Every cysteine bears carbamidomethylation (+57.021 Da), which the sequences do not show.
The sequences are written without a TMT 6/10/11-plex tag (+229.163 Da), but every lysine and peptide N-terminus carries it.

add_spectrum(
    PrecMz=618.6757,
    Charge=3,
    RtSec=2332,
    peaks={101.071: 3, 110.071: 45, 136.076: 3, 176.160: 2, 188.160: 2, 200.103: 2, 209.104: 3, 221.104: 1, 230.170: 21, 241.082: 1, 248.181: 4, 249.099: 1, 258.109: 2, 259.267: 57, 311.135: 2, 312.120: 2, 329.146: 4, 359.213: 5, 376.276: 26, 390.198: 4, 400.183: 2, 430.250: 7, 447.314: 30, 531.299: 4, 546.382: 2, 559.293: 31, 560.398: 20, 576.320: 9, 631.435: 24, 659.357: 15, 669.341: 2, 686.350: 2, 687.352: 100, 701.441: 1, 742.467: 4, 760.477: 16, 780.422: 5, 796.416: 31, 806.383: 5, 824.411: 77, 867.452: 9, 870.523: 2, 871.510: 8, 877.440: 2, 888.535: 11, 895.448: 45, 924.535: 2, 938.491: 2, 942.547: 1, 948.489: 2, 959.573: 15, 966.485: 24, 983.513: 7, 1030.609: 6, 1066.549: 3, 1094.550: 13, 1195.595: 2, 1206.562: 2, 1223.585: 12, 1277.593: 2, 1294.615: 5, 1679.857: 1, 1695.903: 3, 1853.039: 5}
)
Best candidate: EAEQHAAQEALAK - near certain
PTMs: only the fixed ones | Molecular formula: C74[13C]8H134N20[15N]2O26 | Theoretical neutral mass: 1853.0049 Da | Share of listed intensity explained: 84% | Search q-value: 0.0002 | From protein: Ribonuclease 3 (rnc, P51833) | Protein's organism: Bacillus subtilis | Order taken from the database: none
Fragment annotation:
101.071: imm(Q)
110.071: imm(H)
200.103: int. AQ
209.104: int. HA
230.170: tag ion
258.109: int. EQ
311.135: int. AEQ-H2O
329.146: int. AEQ
359.213: b1+
376.276: y1+
400.183: int. AAQE
430.250: b2+
447.314: y2+
531.299: a3+
559.293: b3+
560.398: y3+
631.435: y4+
659.357: a4+
669.341: b4-H2O+
687.352: b4+
742.467: y5-H2O+
760.477: y5+
796.416: a5+
824.411: b5+
867.452: a6+
870.523: y6-H2O+
871.510: y6-NH3+
877.440: b6-H2O+
888.535: y6+
895.448: b6+
938.491: a7+
942.547: y7-NH3+
959.573: y7+
966.485: b7+
1030.609: y8+
1066.549: a8+
1094.550: b8+
1195.595: a9+
1206.562: b9-NH3+
1223.585: b9+
1277.593: b10-NH3+
1294.615: b10+

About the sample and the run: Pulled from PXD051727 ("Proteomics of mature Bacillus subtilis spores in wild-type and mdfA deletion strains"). The analysed material came from Bacillus subtilis PY79. Proteins were digested with trypsin. Spectra from Orbitrap Fusion.